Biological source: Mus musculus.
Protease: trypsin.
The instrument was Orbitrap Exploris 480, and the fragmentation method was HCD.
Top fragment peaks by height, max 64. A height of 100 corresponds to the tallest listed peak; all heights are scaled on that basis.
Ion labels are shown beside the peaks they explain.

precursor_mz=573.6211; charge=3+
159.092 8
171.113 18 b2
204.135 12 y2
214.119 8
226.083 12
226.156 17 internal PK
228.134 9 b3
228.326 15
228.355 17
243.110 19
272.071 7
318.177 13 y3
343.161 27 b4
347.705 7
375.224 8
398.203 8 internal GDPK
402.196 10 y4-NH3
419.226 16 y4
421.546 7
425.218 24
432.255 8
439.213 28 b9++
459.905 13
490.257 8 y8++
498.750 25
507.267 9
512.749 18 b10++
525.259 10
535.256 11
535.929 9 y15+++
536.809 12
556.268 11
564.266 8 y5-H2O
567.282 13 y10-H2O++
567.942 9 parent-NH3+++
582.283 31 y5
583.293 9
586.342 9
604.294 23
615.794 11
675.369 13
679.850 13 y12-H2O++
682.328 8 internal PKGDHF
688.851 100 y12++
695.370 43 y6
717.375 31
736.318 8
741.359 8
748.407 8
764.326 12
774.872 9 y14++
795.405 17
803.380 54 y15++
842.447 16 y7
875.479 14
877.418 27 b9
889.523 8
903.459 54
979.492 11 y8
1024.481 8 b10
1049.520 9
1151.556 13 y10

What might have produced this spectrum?
LGGDPKGDHFLYTNGK (99%)